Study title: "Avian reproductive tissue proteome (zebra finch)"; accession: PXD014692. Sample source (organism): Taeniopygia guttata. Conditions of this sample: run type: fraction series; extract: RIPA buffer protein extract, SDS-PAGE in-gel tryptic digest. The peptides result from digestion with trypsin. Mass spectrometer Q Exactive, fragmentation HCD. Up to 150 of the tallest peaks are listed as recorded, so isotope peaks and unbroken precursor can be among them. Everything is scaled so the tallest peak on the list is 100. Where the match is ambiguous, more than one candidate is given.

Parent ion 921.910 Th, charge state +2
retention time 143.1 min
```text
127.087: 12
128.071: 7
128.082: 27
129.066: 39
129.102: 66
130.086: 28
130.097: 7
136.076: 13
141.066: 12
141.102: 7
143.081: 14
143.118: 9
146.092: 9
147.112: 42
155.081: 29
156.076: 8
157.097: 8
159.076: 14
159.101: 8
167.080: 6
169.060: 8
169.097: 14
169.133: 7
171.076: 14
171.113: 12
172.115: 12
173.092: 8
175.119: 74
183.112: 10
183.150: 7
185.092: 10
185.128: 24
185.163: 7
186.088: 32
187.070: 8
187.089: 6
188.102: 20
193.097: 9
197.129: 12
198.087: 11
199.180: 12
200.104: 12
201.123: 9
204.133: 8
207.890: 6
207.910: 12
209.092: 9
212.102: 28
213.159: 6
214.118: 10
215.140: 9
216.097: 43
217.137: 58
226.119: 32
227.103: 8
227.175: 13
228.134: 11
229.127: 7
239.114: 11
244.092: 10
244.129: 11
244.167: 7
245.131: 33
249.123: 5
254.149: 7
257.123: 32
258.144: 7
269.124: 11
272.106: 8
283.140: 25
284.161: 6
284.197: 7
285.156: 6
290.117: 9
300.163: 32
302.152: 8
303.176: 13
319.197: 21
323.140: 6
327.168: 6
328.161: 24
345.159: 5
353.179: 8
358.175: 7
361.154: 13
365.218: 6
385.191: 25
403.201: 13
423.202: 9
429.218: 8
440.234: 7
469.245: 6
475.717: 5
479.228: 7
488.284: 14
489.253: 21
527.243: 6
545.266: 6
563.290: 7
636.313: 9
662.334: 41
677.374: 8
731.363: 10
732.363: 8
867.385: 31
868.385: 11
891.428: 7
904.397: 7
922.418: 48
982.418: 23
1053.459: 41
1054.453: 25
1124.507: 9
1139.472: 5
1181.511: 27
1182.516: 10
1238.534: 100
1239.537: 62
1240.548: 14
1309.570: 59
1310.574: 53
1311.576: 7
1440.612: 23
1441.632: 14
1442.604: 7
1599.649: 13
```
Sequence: MLGTMAGGAADC[Carbamidomethyl]AFWQR
How sure: secure, 99%
Molecular formula: C78H119N23O23S3; Bonds covered: 13 of 16; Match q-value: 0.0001; Measured neutral mass: 1841.805 Da
Fragment assignments: y1 = 175.12, y2 = 303.18, y3 = 489.25, y6 = 867.39, y7 = 982.42, y8 = 1053.46, y9 = 1124.51, y10 = 1181.51, y11 = 1238.53, y12 = 1309.57, y13 = 1440.61, b2 = 245.13, b3 = 302.15, b4 = 403.20, b4-18 = 385.19, a2 = 217.14, AGG internal = 186.09, GAA internal = 200.10, AGGA internal = 257.12, GTM-18 internal = 272.11, GTM internal = 290.12, GTMA internal = 361.15, AGG internal isotope = 187.09, y6 isotope = 868.39, y8 isotope = 1054.45, y10 isotope = 1182.52, y11 isotope = 1239.54, y11 2nd isotope = 1240.55, y12 isotope = 1310.57, y12 2nd isotope = 1311.58